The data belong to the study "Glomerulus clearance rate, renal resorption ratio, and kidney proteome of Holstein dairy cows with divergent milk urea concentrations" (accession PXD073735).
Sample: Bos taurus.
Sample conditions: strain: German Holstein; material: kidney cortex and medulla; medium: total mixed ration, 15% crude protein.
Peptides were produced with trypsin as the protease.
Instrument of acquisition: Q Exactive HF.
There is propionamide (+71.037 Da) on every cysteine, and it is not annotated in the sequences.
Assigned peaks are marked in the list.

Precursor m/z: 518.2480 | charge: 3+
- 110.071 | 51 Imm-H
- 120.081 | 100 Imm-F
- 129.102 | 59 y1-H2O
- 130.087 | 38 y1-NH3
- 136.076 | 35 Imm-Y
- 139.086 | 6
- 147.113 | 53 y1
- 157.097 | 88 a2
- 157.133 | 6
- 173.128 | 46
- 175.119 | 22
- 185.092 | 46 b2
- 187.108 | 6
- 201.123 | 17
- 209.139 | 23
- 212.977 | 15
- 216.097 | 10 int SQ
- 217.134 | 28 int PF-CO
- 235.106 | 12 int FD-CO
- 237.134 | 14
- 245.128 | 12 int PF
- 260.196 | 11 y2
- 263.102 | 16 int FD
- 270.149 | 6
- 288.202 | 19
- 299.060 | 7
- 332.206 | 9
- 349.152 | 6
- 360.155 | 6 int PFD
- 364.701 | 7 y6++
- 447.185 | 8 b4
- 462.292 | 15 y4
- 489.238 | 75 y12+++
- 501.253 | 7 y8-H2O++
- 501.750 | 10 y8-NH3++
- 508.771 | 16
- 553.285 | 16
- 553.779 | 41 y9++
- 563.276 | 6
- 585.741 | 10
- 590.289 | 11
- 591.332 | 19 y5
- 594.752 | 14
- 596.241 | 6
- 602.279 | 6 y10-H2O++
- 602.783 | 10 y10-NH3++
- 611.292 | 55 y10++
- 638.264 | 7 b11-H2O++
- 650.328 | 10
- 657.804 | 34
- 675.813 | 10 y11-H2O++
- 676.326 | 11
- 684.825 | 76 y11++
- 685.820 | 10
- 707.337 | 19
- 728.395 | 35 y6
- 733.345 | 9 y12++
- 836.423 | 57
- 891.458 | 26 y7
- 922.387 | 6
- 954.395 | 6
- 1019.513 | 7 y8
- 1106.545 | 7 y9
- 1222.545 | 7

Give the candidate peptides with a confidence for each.
SPFDSQYHETTLK, high